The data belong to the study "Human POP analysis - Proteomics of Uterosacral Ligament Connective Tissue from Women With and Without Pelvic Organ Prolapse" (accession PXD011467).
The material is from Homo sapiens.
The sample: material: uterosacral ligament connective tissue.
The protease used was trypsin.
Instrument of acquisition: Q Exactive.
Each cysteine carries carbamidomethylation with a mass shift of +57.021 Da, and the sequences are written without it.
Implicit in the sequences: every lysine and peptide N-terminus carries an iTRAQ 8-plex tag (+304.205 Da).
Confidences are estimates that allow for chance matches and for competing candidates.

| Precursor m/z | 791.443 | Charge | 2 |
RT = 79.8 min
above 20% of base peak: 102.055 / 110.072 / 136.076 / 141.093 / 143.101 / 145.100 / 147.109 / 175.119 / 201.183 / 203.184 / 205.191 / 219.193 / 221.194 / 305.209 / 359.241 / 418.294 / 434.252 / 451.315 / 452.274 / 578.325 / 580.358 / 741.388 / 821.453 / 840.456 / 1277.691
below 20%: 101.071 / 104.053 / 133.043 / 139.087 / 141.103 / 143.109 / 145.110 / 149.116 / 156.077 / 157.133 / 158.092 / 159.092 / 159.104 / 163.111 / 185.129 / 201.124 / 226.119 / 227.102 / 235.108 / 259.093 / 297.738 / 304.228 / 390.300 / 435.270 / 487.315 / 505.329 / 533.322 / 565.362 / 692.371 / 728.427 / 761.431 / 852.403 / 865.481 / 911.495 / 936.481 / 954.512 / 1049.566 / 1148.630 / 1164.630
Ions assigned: {"y1": 175.119, "y3": 359.241, "y7": 821.453, "y8": 936.481, "y9": 1049.566, "y10": 1148.630, "b1": 434.252, "b2": 533.322, "b4": 761.431, "y1-NH3": 158.092, "a2": 505.329, "imm E": 102.055}
ID: EVLDSFLDLAR - 0.99
Mods: only the fixed ones; Elemental formula: C64[13C]7H116N17[15N]O22; Matched intensity: 23%; Bond coverage: 6 of 10; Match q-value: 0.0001; Protein match: Neutral amino acid transporter B(0) (SLC1A5, Q15758); Taxon: Homo sapiens; Stretches of unproven order: S5-D8, L9-A10